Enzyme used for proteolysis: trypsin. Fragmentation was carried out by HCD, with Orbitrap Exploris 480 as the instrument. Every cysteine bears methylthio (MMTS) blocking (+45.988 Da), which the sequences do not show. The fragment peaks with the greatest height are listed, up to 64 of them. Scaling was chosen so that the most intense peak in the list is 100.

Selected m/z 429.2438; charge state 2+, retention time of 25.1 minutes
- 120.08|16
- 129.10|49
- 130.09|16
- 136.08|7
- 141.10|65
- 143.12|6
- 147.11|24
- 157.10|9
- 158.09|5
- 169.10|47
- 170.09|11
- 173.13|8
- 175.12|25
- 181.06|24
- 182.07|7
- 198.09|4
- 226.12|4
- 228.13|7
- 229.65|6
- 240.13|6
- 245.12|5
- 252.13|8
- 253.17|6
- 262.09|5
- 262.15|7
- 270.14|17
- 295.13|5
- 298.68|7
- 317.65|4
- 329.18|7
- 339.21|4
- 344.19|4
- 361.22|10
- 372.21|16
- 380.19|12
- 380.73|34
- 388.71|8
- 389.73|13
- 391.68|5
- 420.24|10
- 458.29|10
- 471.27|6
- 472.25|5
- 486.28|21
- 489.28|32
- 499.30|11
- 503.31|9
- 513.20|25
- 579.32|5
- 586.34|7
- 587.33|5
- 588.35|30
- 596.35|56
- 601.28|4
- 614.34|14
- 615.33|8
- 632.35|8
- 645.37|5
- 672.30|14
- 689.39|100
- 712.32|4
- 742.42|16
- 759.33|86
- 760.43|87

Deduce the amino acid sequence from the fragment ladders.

Precursor m/z = 429.2438, charge = 2+, neutral mass = 856.473 Da.

Starting from water plus a proton (19.018), the y series reads from the C-terminus:
y1 175.12: +156.10 = R
y2 262.15: +87.03 = S
y3 361.22: +99.07 = V
y4 489.28: +128.06 = Q
y5 588.35: +99.07 = V
y6 689.39: +101.04 = T
y7 760.43: +71.04 = A
From: last y ion; to: whole peptide (MH+); difference: 97.05 = P

The b series is read from the N-terminus and starts from a proton (1.007):
b2 169.10: +168.09 = a gap, perhaps A + P
b3 270.14: +101.04 = T

The matched peptide is PATVQVSR, calculated mass 856.477 Da.

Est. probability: 99%
Ion assignments: 141.10 [a2] | 158.09 [y1-17] | 169.10 [b2] | 175.12 [y1] | 228.13 [internal VQ] | 245.12 [y2-17] | 252.13 [b3-18] | 262.15 [y2] | 270.14 [b3] | 329.18 [internal TVQ] | 344.19 [y3-17] | 361.22 [y3] | 420.24 [precursor-18^2] | 471.27 [y4-18] | 472.25 [y4-17] | 489.28 [y4] | 588.35 [y5] | 689.39 [y6] | 742.42 [y7-18] | 760.43 [y7]